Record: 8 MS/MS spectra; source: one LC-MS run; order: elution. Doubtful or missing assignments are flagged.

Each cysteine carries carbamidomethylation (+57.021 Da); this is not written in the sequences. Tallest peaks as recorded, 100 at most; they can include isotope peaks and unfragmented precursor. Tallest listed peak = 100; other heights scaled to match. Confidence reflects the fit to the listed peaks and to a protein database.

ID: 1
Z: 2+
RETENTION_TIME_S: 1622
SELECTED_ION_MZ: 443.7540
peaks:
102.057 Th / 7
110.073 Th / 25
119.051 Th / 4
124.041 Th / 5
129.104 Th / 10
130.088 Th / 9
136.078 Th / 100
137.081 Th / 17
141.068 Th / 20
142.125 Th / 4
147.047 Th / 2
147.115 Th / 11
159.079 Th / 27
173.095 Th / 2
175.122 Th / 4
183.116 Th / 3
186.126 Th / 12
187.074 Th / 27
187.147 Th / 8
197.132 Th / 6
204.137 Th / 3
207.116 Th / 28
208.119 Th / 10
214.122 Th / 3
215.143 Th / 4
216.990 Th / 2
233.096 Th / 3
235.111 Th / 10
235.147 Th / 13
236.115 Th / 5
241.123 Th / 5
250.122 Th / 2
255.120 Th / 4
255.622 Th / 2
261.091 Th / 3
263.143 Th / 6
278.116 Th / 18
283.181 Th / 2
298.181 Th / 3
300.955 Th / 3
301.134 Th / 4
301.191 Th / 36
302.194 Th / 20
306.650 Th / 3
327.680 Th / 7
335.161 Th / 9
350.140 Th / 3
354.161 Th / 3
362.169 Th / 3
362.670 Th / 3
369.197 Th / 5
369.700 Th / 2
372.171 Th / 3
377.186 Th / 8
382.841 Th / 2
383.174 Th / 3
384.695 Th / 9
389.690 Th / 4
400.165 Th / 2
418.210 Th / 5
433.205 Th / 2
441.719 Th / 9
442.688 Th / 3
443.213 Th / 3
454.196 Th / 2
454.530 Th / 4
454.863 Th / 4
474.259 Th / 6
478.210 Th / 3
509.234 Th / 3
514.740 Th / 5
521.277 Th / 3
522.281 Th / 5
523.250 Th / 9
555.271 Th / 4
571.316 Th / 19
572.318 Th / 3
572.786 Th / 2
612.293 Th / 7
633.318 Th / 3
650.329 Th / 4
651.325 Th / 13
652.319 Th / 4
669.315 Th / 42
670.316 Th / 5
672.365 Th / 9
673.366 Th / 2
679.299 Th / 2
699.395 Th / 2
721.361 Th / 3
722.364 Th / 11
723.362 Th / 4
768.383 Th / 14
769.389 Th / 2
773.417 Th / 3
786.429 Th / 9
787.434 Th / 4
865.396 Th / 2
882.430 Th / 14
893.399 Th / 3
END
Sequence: LTTPPTEK
Est. probability: 90%
Backbone bonds with an ion: 5 of 7 | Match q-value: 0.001 | Protein: Lipopolysaccharide assembly protein A domain-containing protein (CKN69_07545, A0A7Z8CY34) | Measured neutral mass: 885.493 Da
Labelled peaks: y(1) +K at 147.115, y(4) +PTE at 474.259, y(5) +P at 571.316, y(6) +T at 672.365, y(7) +T at 773.417, b(2) +LT at 215.143, y(1)-H2O at 129.104, y(1)-NH3 at 130.088, y(6)-H2O^2 at 327.680, b(2)-H2O at 197.132, b(3)-H2O at 298.181, a(2) at 187.147, imm(E) at 102.057, y(5) isotope at 572.318, y(6) isotope at 673.366
Probable second peptide in the scan: GEVYNVGGHNER [z=3] - y(1) at 175.122, b(2) at 187.074, y(3) at 418.210, y(4) at 555.271, y(5) at 612.293, y(6) at 669.315, y(7) at 768.383, y(8) at 882.430

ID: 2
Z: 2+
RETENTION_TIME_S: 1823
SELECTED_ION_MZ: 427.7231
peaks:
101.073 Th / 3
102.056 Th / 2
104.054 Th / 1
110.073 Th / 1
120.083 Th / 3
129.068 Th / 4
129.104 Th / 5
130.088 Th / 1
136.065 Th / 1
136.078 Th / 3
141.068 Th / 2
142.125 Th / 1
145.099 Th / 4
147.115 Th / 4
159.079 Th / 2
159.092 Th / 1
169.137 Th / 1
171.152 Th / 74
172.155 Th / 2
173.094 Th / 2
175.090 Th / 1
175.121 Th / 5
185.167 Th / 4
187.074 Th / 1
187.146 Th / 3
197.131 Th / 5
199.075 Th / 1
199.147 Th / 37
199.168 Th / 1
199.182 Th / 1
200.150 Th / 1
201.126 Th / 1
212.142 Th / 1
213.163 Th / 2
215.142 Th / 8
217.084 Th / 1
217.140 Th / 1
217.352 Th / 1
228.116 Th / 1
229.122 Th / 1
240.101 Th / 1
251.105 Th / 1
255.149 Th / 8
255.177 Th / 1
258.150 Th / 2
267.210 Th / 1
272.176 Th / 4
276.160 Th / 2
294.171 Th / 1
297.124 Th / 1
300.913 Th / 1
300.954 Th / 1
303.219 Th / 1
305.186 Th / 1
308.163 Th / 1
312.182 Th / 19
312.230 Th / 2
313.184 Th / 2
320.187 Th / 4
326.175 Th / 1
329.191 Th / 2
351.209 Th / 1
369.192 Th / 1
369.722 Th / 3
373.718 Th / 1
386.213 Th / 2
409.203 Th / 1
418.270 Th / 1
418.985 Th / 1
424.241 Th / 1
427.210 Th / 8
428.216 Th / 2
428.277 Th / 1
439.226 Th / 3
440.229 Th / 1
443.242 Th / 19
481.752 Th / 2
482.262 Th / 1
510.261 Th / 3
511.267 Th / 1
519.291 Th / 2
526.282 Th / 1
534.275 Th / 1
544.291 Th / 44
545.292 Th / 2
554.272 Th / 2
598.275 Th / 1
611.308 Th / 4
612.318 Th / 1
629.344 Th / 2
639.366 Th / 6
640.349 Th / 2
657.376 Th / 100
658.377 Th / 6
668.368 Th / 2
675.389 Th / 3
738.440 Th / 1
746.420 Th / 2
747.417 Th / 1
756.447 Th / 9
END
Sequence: GESYLTGK
Est. probability: 90%
Backbone bonds with an ion: 4 of 7 | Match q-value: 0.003 | Measured neutral mass: 853.432 Da
Labelled peaks: y(1) +K at 147.115, y(3) +TG at 305.186, y(4) +L at 418.270, y(6) +SY at 668.368, b(2) +GE at 187.074, y(1)-NH3 at 130.088, y(4)-NH3^2 at 201.126, y(6)-NH3^2 at 326.175, a(2) at 159.079, imm(E) at 102.056, imm(Y) at 136.078

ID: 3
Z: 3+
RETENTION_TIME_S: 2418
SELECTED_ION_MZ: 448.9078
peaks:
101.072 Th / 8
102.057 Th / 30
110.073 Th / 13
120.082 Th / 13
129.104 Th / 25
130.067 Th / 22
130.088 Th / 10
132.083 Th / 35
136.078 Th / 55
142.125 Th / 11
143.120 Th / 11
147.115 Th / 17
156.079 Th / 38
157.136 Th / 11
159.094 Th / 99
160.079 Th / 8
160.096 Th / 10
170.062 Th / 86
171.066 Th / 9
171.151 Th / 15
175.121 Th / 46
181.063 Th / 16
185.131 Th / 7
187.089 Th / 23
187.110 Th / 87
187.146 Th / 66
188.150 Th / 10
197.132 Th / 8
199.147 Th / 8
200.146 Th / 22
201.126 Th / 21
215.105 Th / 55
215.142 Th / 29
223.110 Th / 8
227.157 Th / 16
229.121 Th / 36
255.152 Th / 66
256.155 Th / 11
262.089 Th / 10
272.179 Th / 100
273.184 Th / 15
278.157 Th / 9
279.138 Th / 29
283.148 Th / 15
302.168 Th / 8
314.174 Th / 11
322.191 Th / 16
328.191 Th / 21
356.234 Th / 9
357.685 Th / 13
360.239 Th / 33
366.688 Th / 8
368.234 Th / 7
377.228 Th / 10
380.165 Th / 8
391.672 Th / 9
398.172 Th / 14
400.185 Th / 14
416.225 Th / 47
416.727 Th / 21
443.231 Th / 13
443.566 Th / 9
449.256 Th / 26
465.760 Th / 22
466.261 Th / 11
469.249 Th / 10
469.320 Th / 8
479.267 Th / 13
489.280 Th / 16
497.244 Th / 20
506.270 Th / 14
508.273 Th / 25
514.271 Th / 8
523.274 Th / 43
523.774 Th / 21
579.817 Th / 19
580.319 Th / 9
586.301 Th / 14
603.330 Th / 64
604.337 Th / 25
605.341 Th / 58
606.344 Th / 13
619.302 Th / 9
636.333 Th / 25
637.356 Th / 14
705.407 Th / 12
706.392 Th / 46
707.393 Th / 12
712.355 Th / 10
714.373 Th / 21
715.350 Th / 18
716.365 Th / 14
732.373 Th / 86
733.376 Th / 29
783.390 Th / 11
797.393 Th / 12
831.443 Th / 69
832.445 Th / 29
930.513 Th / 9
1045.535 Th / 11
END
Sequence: WIDVVENEGKR
Est. probability: 99%
Backbone bonds with an ion: 9 of 10 | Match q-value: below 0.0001 | Protein: Oligopeptidase F (pepF, A0AAW8RD62) | Measured neutral mass: 1343.702 Da
Labelled peaks: y(1) +R at 175.121, y(3) +GK at 360.239, y(4) +E at 489.280, y(5) +N at 603.330, y(5)^2 at 302.168, y(6) +E at 732.373, y(6)^2 at 366.688, y(7) +V at 831.443, y(7)^2 at 416.225, y(8) +V at 930.513, y(8)^2 at 465.760, y(9) +D at 1045.535, y(9)^2 at 523.274, y(10)^2 +I at 579.817, b(4) at 514.271, y(5)-NH3 at 586.301, y(6)-NH3 at 715.350, y(6)-H2O^2 at 357.685, a(2) at 272.179, p-NH3^3 at 443.231, int. DVV at 314.174, int. IDV at 328.191, imm(E) at 102.057, imm(W) at 159.094, imm(W) isotope at 160.096, a(2) isotope at 273.184, y(7)^2 isotope at 416.727, p-NH3^3 isotope at 443.566, y(8)^2 isotope at 466.261, y(9)^2 isotope at 523.774, y(10)^2 isotope at 580.319, y(5) isotope at 604.337, y(6) isotope at 733.376, y(7) isotope at 832.445

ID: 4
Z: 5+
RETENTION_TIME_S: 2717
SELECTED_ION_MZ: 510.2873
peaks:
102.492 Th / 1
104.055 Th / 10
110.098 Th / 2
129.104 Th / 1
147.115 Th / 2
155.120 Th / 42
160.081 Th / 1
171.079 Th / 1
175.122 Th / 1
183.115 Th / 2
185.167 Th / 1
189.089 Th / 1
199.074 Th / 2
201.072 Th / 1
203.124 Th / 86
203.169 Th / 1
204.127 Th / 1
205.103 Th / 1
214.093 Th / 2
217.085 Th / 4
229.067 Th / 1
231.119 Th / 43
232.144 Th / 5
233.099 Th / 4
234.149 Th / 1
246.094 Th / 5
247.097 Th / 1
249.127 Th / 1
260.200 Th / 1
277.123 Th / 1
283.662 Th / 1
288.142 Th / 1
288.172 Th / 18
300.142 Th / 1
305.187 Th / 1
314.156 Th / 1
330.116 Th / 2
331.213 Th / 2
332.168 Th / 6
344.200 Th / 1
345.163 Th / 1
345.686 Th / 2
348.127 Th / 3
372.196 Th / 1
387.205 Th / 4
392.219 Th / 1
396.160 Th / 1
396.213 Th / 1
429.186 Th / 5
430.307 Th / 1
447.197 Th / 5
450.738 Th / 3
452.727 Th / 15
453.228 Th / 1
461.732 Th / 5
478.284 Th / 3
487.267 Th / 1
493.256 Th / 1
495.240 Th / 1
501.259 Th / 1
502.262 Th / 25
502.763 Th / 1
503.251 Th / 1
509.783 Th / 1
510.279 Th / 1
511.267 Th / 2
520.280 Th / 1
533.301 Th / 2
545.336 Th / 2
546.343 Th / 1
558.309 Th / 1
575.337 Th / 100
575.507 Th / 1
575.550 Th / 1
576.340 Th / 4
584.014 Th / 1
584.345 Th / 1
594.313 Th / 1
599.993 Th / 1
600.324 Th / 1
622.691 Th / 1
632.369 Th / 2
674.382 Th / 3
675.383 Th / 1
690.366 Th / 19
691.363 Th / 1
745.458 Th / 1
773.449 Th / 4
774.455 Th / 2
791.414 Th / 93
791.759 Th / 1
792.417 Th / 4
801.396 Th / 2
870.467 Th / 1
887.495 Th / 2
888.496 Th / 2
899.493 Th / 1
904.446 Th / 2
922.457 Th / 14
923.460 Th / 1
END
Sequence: EFHVVADTGIHARPATLLVQSASK
Est. probability: 60%
Measured neutral mass: 2546.400 Da
Labelled peaks: y(1) +K at 147.115, y(2) +S at 234.149, y(3) +A at 305.187, y(4) +S at 392.219, y(5) +Q at 520.280, y(17)^3 at 584.014, b(2) +EF at 277.123, y(5)-H2O at 502.262, y(5)-NH3 at 503.251, b(3)-H2O at 396.160, b(4)-H2O at 495.240, b(5)-H2O at 594.313, a(2) at 249.127, p^5 at 510.279, y(17)^3 isotope at 584.345

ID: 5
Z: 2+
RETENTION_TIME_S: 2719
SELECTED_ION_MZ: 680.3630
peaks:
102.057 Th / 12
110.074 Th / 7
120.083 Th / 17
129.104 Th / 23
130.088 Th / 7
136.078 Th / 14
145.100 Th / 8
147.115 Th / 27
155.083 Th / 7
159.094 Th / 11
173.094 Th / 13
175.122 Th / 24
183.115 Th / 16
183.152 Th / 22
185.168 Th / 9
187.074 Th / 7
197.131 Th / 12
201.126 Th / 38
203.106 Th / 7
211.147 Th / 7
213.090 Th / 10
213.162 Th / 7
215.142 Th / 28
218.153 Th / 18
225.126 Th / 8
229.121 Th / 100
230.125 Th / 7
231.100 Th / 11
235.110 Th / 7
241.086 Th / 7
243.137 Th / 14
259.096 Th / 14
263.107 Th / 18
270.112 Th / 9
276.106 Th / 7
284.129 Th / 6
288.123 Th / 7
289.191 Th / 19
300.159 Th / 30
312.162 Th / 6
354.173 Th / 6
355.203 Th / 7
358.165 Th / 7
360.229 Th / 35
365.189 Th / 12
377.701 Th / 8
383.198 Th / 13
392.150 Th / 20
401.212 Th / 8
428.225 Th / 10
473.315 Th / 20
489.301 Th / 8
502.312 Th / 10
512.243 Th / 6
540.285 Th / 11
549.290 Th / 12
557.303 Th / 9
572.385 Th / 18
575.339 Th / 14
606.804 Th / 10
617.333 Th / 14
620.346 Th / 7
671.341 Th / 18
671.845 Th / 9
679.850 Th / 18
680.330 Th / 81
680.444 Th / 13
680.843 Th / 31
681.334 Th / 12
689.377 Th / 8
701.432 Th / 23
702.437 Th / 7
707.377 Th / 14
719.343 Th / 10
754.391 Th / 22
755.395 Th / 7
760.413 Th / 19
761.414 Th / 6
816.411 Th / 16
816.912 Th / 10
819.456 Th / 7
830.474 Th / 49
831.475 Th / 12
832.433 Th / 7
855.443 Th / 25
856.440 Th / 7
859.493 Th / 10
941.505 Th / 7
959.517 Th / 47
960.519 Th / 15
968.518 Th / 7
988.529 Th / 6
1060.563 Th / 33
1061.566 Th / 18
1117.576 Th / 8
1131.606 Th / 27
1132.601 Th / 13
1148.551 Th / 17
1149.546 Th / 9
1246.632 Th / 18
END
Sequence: LDATEEEVIAAAK
Est. probability: 99%
Backbone bonds with an ion: 12 of 12 | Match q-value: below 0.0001 | Measured neutral mass: 1358.711 Da
Labelled peaks: y(1) +K at 147.115, y(2) +A at 218.153, y(3) +A at 289.191, y(4) +A at 360.229, y(5) +I at 473.315, y(6) +V at 572.385, y(7) +E at 701.432, y(8) +E at 830.474, y(9) +E at 959.517, y(10) +T at 1060.563, y(11) +A at 1131.606, y(12) +D at 1246.632, b(2) +LD at 229.121, b(3) +A at 300.159, b(4) +T at 401.212, y(1)-H2O at 129.104, y(1)-NH3 at 130.088, y(9)-H2O at 941.505, y(11)-H2O^2 at 557.303, b(4)-H2O at 383.198, b(5)-H2O at 512.243, a(2) at 201.126, int. AT-CO at 145.100, int. AT-H2O at 155.083, int. AT at 173.094, int. VI-CO at 185.168, int. DA at 187.074, int. TE-CO at 203.106, int. TE-H2O at 213.090, int. VI at 213.162, int. TE at 231.100, int. EE-H2O at 241.086, int. EE at 259.096, int. DAT-H2O at 270.112, int. DAT at 288.123, int. EEV at 358.165, imm(E) at 102.057, b(2) isotope at 230.125, y(7) isotope at 702.437, y(8) isotope at 831.475, y(9) isotope at 960.519, y(10) isotope at 1061.566, y(11) isotope at 1132.601

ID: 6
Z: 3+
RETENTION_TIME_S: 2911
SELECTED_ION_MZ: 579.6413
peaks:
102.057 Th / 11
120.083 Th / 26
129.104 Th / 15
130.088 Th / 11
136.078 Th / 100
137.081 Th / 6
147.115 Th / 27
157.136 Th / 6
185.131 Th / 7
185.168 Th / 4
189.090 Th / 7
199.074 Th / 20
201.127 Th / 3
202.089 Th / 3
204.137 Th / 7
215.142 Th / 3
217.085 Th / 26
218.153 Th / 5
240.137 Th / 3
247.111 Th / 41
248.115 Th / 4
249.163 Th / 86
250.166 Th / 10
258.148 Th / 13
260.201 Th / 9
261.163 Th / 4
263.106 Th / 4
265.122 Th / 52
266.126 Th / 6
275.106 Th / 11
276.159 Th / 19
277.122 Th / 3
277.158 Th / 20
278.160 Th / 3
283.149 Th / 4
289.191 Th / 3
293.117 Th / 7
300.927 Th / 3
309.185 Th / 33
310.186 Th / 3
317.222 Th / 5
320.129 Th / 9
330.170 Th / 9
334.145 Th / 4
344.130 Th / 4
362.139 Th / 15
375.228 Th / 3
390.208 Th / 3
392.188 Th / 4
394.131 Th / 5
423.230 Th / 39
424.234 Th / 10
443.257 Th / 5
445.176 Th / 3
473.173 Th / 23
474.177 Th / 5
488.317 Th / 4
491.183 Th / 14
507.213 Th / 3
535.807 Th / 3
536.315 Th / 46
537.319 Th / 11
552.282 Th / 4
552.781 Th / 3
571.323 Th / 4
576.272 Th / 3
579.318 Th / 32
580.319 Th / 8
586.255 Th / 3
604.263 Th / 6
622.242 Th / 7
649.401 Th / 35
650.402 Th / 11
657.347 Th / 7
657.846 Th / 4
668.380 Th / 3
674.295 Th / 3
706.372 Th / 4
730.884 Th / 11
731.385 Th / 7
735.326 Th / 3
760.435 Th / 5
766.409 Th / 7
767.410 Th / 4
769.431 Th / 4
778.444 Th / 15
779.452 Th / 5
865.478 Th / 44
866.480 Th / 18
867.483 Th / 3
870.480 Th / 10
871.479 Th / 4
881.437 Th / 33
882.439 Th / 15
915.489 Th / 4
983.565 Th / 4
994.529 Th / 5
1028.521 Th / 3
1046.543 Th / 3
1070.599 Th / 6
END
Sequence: LYFGDASLTTHELAAK
Est. probability: 99%
Backbone bonds with an ion: 11 of 15 | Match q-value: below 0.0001 | Protein: Nuclease SbcCD subunit D (sbcD, A0A2R7ZZT4) | Measured neutral mass: 1735.902 Da
Labelled peaks: y(1) +K at 147.115, y(2) +A at 218.153, y(3) +A at 289.191, y(6) +HEL at 668.380, y(7) +T at 769.431, y(8) +T at 870.480, y(9) +L at 983.565, y(10) +S at 1070.599, y(10)^2 at 535.807, y(11)^2 +A at 571.323, y(13)^2 +GD at 657.347, y(14)^2 +F at 730.884, b(2) +LY at 277.158, y(1)-H2O at 129.104, y(1)-NH3 at 130.088, y(2)-NH3 at 201.127, a(2) at 249.163, int. FGD at 320.129, imm(E) at 102.057, imm(F) at 120.083, imm(Y) at 136.078, imm(Y) isotope at 137.081, a(2) isotope at 250.166, b(2) isotope at 278.160, y(13)^2 isotope at 657.846, y(14)^2 isotope at 731.385, y(8) isotope at 871.479
Probable second peptide in the scan: EYSEILFEK [z=2] - y(2) at 276.159, b(2) at 293.117, y(3) at 423.230, y(4) at 536.315, y(5) at 649.401, y(6) at 778.444, y(7) at 865.478, b(7) at 882.439

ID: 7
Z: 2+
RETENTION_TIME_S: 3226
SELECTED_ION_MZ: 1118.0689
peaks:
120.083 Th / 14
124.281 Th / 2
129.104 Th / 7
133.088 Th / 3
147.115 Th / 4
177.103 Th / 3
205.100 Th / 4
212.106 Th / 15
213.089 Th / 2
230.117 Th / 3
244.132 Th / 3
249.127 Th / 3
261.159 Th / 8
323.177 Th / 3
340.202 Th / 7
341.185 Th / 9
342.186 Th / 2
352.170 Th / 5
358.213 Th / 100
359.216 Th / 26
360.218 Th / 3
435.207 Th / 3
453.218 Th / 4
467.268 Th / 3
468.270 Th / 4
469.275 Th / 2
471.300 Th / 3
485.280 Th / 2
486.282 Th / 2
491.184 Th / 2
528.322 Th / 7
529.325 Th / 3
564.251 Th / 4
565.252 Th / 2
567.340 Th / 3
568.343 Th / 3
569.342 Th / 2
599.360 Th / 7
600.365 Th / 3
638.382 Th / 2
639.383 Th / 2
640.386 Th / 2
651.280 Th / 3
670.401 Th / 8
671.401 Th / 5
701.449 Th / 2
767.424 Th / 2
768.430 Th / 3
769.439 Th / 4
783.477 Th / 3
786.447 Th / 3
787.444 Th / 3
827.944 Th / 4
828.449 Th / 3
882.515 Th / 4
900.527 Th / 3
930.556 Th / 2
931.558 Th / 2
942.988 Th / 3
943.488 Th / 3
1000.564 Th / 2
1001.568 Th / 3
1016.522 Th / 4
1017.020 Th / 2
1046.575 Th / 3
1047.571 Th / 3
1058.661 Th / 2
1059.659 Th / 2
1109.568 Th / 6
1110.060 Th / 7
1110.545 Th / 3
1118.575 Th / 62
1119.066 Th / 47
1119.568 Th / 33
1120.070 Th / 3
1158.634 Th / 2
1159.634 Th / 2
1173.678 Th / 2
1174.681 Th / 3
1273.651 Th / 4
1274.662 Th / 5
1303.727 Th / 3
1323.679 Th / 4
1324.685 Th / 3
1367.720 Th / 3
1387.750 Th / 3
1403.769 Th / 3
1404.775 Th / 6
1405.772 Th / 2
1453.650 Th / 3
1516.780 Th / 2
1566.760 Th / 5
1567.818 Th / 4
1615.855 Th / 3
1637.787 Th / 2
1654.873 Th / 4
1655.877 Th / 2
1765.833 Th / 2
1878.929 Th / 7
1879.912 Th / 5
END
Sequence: GFFTESYTEDKFIAAGIPNK
Est. probability: 99%
Backbone bonds with an ion: 15 of 19 | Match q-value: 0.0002 | Protein: dTDP-4-dehydrorhamnose 3,5-epimerase (rfbC, A0A2R7ZXA5) | Measured neutral mass: 2234.123 Da
Labelled peaks: y(1) +K at 147.115, y(2) +N at 261.159, y(3) +P at 358.213, y(4) +I at 471.300, y(5) +G at 528.322, y(6) +A at 599.360, y(7) +A at 670.401, y(8) +I at 783.477, y(9) +F at 930.556, y(10) +K at 1058.661, y(11) +D at 1173.678, y(13) +TE at 1403.769, b(2) +GF at 205.100, b(3) +F at 352.170, b(4) +T at 453.218, y(1)-H2O at 129.104, y(2)-NH3 at 244.132, y(3)-H2O at 340.202, y(3)-NH3 at 341.185, b(4)-H2O at 435.207, b(5)-H2O at 564.251, b(6)-H2O at 651.280, a(2) at 177.103, int. PN at 212.106, int. FT at 249.127, imm(F) at 120.083, y(3)-NH3 isotope at 342.186, y(3) isotope at 359.216, y(3) 2nd isotope at 360.218, y(5) isotope at 529.325, b(5)-H2O isotope at 565.252, y(6) isotope at 600.365, y(7) isotope at 671.401, y(10) isotope at 1059.659, y(11) isotope at 1174.681

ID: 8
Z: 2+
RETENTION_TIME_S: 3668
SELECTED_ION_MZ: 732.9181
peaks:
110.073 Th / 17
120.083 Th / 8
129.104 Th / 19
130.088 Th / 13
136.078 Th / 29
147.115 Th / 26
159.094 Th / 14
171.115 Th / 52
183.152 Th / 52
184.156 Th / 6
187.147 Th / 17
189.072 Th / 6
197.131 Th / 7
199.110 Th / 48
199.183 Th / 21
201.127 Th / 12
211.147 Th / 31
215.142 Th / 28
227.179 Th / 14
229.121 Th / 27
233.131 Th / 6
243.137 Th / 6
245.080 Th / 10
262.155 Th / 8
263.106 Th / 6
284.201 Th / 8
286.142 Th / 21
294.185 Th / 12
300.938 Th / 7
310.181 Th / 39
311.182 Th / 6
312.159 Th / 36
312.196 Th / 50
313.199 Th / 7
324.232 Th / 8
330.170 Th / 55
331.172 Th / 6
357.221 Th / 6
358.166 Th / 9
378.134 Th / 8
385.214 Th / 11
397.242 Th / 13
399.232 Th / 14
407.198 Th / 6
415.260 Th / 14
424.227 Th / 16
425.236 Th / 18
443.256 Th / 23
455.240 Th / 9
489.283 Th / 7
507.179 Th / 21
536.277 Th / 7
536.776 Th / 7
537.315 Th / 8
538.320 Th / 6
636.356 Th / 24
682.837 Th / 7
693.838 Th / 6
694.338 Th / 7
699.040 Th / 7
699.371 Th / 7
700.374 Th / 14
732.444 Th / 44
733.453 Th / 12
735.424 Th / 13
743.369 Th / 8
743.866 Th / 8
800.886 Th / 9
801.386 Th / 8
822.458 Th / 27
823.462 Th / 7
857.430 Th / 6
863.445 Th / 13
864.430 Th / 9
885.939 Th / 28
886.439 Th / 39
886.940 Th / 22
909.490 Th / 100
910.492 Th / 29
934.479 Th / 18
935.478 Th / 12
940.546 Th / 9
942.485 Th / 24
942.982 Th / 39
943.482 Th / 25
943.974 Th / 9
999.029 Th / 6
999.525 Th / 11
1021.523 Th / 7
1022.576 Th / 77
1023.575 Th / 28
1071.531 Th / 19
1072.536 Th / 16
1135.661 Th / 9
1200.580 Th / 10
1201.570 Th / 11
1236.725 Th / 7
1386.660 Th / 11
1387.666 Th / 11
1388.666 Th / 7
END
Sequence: IDTIISSVFNISR
Est. probability: 99%
Backbone bonds with an ion: 9 of 12 | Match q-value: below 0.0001 | Protein: RNA-binding protein (CKN69_12105, A0A2R8A199) | Measured neutral mass: 1463.822 Da
Labelled peaks: y(2) +SR at 262.155, y(4) +NI at 489.283, y(5) +F at 636.356, y(6) +V at 735.424, y(7) +S at 822.458, y(8) +S at 909.490, y(9) +I at 1022.576, y(10) +I at 1135.661, b(2) +ID at 229.121, b(3) +T at 330.170, b(4) +I at 443.256, b(3)-H2O at 312.159, a(2) at 201.127, a(4) at 415.260, imm(F) at 120.083, b(3) isotope at 331.172, y(7) isotope at 823.462, y(8) isotope at 910.492, y(9) isotope at 1023.575
Probable second peptide in the scan: TPILGLDVWEHAYYLNYK [z=3] - y(1) at 147.115, b(2) at 199.110, y(2) at 310.181, b(3) at 312.196, y(3) at 424.227, y(5) at 700.374, y(6) at 863.445, y(7) at 934.479, y(9) at 1200.580, y(10) at 1386.660

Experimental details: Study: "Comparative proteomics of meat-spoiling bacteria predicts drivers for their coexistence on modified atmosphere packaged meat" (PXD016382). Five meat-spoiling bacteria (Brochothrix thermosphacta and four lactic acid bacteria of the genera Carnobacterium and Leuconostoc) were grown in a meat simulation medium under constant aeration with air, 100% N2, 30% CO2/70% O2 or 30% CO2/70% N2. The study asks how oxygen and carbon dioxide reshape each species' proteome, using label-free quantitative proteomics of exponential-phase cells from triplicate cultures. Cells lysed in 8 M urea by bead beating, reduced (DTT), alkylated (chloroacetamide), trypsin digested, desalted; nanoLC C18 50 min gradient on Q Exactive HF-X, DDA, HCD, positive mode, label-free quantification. Experimental condition: material: bacterial cells; medium: meat simulation medium; time: exponential growth phase. The digesting enzyme was trypsin. MS instrument: Q Exactive HF-X | fragmentation: HCD.